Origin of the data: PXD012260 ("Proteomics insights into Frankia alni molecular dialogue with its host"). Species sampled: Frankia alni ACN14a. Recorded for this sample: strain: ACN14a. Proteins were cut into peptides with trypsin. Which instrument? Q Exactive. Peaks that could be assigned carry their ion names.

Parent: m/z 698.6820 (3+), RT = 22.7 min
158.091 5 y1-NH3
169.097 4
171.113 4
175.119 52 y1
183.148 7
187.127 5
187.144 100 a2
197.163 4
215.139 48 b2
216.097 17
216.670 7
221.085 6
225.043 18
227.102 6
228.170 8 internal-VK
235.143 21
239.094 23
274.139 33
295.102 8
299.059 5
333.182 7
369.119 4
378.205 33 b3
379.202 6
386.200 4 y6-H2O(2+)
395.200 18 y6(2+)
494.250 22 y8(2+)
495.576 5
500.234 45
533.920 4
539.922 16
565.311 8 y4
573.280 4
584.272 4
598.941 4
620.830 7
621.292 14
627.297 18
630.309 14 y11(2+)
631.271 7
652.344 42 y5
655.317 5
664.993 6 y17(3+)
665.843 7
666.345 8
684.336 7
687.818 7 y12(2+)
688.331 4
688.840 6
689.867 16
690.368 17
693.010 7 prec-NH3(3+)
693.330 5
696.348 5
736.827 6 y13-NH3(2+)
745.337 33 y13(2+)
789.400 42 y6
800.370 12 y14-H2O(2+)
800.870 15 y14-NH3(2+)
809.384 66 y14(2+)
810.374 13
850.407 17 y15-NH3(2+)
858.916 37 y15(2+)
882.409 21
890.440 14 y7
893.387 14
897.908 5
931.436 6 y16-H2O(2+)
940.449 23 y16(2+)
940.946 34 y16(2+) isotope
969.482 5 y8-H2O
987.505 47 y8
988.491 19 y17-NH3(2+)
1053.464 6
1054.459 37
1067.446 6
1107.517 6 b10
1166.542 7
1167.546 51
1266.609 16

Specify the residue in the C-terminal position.
The residue is arginine (R).

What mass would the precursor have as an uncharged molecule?
Multiplying (m/z − 1.00728) by 3 gives a neutral mass of 2093.024 Da.

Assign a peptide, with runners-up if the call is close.
TLYVKDDSANPTHSFKDR
Confidence: 99%
Close rivals: none found